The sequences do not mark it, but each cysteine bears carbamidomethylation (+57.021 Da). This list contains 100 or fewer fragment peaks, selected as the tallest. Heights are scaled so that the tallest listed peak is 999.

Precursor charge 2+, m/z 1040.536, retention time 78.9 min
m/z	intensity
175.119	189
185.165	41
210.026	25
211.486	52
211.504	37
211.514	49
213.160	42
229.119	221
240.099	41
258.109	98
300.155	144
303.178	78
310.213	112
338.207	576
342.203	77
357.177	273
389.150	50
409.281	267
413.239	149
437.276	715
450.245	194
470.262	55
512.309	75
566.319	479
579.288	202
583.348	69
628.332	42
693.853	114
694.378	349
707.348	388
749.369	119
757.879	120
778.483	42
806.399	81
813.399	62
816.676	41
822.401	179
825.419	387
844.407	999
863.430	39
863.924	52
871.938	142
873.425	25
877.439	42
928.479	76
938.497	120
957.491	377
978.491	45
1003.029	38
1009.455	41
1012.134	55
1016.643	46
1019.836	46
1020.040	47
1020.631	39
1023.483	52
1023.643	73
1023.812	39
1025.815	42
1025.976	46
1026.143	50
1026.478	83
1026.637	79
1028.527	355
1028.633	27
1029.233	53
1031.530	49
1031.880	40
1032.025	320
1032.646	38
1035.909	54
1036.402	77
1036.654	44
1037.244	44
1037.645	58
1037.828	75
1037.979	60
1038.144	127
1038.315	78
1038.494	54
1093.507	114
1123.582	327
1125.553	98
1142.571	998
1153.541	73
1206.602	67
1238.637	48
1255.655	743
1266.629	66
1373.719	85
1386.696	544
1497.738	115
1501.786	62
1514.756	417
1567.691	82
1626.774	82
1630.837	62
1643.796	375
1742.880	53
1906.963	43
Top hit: (pyro)-QIIVEQMINAIHQEFQR [99%]
Elemental formula: C92H146N26O27S
From protein: Slr0909 protein (slr0909, Q55375)
Species: Synechocystis sp.
Observed mass: 2079.057 Da
Order not fixed by the main ion series: Q1-I2
Peak assignments: y_1 = 175.119; y_2 = 303.178; y_3 = 450.245; y_4 = 579.288; y_5 = 707.348; y_6 = 844.407; y_7 = 957.491; y_8 = 1028.527; y_9 = 1142.571; y_10 = 1255.655; y_10^2+ = 628.332; y_11 = 1386.696; y_11^2+ = 693.853; y_12 = 1514.756; y_12^2+ = 757.879; y_13 = 1643.796; y_13^2+ = 822.401; y_14 = 1742.880; y_14^2+ = 871.938; y_15^2+ = 928.479; b_3 = 338.207; b_4 = 437.276; b_5 = 566.319; b_6 = 694.378; b_7 = 825.419; b_8 = 938.497; b_10 = 1123.582; b_12 = 1373.719; b_13 = 1501.786; b_14 = 1630.837; y_9-NH3 = 1125.553; y_10-NH3 = 1238.637; y_12-NH3 = 1497.738; y_12-NH3^2+ = 749.369; y_13-NH3 = 1626.774; y_13-H2O^2+ = 813.399; y_14-NH3^2+ = 863.430; a_3 = 310.213; a_4 = 409.281; prec-H2O^2+ = 1031.530; prec-NH3^2+ = 1032.025; internal IV-CO = 185.165; internal IV = 213.160; internal VE = 229.119; internal EQ-H2O = 240.099; internal EQ = 258.109; internal IVE = 342.203; internal VEQ = 357.177; internal EQM = 389.150; internal IVEQ = 470.262; y_14-NH3^2+ isotope = 863.924

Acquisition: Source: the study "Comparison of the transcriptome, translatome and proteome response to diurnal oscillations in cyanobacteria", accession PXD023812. Taxonomy: Synechocystis sp. PCC 6803 substr. GT-I. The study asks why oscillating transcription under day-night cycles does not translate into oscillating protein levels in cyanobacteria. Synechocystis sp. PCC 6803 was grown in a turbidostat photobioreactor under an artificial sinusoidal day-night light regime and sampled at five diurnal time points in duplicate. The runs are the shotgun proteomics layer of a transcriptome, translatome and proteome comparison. Sample details: strain: PCC 6803 substrain GT-I; material: cells; medium: BG-11; setting: turbidostat photobioreactor, artificial day-night light regime, 7% CO2. Digestion protease: trypsin. Spectra were recorded on Q Exactive HF using HCD fragmentation.